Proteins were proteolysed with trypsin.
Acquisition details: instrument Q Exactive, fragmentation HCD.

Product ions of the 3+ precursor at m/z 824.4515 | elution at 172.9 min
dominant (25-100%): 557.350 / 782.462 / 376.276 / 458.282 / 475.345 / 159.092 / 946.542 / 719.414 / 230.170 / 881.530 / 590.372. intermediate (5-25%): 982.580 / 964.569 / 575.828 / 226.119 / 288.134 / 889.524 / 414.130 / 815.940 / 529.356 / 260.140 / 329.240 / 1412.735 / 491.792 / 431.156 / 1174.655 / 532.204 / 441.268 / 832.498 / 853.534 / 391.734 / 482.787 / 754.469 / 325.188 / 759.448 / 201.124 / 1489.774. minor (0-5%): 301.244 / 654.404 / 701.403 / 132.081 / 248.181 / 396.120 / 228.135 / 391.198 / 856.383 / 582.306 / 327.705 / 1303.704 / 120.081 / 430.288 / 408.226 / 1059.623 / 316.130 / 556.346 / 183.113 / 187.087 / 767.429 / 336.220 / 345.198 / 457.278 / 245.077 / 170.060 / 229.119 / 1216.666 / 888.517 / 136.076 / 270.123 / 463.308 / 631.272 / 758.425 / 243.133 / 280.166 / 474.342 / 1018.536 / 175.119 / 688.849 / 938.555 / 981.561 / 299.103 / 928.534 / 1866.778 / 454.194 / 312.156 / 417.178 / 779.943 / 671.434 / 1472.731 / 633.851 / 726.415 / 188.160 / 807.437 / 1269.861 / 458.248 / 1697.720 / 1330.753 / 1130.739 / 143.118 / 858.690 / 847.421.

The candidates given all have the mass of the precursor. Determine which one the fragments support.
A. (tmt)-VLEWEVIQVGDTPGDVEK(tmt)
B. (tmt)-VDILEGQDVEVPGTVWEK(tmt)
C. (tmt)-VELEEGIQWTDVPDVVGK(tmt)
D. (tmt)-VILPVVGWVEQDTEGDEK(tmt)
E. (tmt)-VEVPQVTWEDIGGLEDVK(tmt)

Answer: E
Matching the b and y ions to the spectrum gives 3 for A, 3 for B, 3 for C, 2 for D and 19 for E.

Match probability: 99%
Assignments:
159.092  imm(W)
183.113  internal VT-H2O
201.124  internal VT
226.119  internal PQ
228.135  internal QV
229.119  internal EV
230.170  intact tag
243.133  internal LE
245.077  internal ED
260.140  internal TW-CO
270.123  internal TW-H2O
288.134  internal TW
301.244  a1
316.130  internal WE
325.188  internal VPQ
329.240  b1
376.276  y1
417.178  internal TWE
430.288  a2
431.156  internal WED
458.282  b2
475.345  y2
529.356  a3
532.204  internal TWED
557.350  b3
590.372  y3
654.404  b4
701.403  y4-H2O
719.414  y4
754.469  a5
782.462  b5
832.498  y5
853.534  a6
881.530  b6
889.524  y6
928.534  y7-H2O
946.542  y7
964.569  b7-H2O
982.580  b7
1059.623  y8
1174.655  y9
1303.704  y10
1412.735  b10
1489.774  y11